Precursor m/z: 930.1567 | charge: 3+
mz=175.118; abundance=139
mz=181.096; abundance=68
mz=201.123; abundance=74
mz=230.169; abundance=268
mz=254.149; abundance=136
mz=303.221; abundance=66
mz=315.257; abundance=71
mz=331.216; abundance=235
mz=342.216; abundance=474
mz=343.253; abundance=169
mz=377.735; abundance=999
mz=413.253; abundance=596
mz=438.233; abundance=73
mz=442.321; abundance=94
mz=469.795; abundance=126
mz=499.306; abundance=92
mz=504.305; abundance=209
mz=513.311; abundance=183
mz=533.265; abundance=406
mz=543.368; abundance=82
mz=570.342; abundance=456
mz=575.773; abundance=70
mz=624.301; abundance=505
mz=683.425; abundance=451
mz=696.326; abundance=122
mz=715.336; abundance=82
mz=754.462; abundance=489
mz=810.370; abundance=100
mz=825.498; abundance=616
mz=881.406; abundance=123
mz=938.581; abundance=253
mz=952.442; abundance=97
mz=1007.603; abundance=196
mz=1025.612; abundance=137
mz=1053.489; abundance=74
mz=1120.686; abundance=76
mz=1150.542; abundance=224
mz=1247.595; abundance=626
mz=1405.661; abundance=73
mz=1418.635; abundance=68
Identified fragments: [(175.118, "y1"), (533.265, "y5"), (696.326, "y6"), (810.370, "y7"), (881.406, "y8"), (952.442, "y9"), (1053.489, "y10"), (1150.542, "y11"), (575.773, "y11^2"), (1247.595, "y12"), (624.301, "y12^2"), (1405.661, "y14"), (331.216, "b1"), (499.306, "b3"), (570.342, "b4"), (683.425, "b5"), (754.462, "b6"), (825.498, "b7"), (938.581, "b8"), (1025.612, "b9"), (1007.603, "b9-18"), (1120.686, "b10-18"), (303.221, "a1"), (201.123, "LS internal"), (438.233, "PPTAA internal"), (230.169, "tag ion")]
Proposed sequence: [+229.1629]-TPAALAALSLTGSGTPPTAANYPSSSR - 99%
Modifications: a TMT 6/10/11-plex tag on the N-terminus | Molecular formula: C118[13C]4H199N32[15N]O41 | Calculated mass: 2787.4606 Da | Precursor error: -4.4 ppm | Matched intensity: 64% | Backbone bonds with an ion: 18 of 26 | Protein's organism: Mus musculus | Measured neutral mass: 2787.448 Da

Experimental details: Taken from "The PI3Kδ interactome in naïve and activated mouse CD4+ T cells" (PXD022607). The sample was obtained from Mus musculus. Sample conditions: material: CD4+ T cell blasts; extract: streptavidin affinity purification; mixed: p110δ-AviTag vs control pull-down, unstimulated vs TCR-stimulated. Proteins were subjected to digestion with trypsin. Note that the data were acquired on Q Exactive Plus with HCD fragmentation.